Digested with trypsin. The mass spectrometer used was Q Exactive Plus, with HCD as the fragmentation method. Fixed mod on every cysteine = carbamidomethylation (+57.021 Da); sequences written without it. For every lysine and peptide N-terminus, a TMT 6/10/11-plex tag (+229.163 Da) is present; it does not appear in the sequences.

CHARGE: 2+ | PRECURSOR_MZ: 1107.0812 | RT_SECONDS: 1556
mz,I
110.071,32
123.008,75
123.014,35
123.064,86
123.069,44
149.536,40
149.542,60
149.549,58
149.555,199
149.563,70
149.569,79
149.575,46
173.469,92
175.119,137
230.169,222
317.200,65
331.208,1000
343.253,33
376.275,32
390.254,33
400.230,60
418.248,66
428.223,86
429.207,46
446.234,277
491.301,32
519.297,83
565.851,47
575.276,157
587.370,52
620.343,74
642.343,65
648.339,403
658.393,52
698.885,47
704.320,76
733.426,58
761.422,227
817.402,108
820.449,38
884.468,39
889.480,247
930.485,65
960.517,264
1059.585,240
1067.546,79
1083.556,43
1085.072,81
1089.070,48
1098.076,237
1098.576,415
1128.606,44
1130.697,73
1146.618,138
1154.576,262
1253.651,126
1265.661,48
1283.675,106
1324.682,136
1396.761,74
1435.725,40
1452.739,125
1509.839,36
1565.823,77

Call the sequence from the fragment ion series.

The precursor at m/z 1107.0812 with charge 2+ has a neutral mass of 2212.148 Da.

The y-ion series, read from the C-terminus, with a start of 19.018 (water plus a proton):
y1 175.119: +156.101 = R
y 331.208: +156.089 = maybe R, or G + V; order not shown
y 446.234: +115.026 = perhaps D
y 575.276: +129.042 = E
y 704.320: +129.044 = E
y 817.402: +113.082 = L/I
y 930.485: +113.083 = L/I
y 1067.546: +137.061 = H
y 1154.576: +87.030 = S
y 1253.651: +99.075 = V
y 1324.682: +71.031 = A
y 1452.739: +128.057 = Q
y 1565.823: +113.084 = L/I
Intact peptide (MH+) less the final y ion: 647.33 = residues left unassigned

From a start of one proton (1.007), the b ions read from the N-terminal end:
b1 317.200: +316.193 = S with the terminal +229.16
b2 418.248: +101.048 = T
b3 519.297: +101.049 = T
b4 648.339: +129.042 = E
b5 761.422: +113.083 = L/I
b6 889.480: +128.058 = Q
b7 960.517: +71.037 = A
b8 1059.585: +99.068 = V
b9 1146.618: +87.033 = S
b10 1283.675: +137.057 = H
b11 1396.761: +113.086 = L/I
b12 1509.839: +113.078 = L/I

Combined: STTELQAVSHLLEE<115.026><156.089>R. These steps give only the mass of each gap. Any L could be I.

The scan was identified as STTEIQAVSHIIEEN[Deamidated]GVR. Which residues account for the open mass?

Gap 115.026 -> N[Deamidated] (115.027)
Gap 156.089 -> GV (156.090)
Calculated mass 2212.154 Da; observed 2212.148 Da.

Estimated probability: 0.99
Annotated peaks: {"Imm-H": 110.071, "y1+": 175.119, "cleaved tag": 230.169, "b1+": 317.200, "y3+": 331.208, "a2+": 390.254, "b2+": 418.248, "y4-H2O+": 428.223, "y4-NH3+": 429.207, "y4+": 446.234, "a3+": 491.301, "b3+": 519.297, "y5+": 575.276, "a4+": 620.343, "b10++": 642.343, "b4+": 648.339, "b11++": 698.885, "y6+": 704.320, "a5+": 733.426, "b5+": 761.422, "y7+": 817.402, "b14++": 884.468, "b6+": 889.480, "y8+": 930.485, "b7+": 960.517, "b8+": 1059.585, "y9+": 1067.546, "precursor-H2O++": 1098.076, "precursor-NH3++": 1098.576, "b9-H2O+": 1128.606, "b9+": 1146.618, "y10+": 1154.576, "y11+": 1253.651, "b10-H2O+": 1265.661, "b10+": 1283.675, "y12+": 1324.682, "b11+": 1396.761, "y13-NH3+": 1435.725, "y13+": 1452.739, "b12+": 1509.839, "y14+": 1565.823}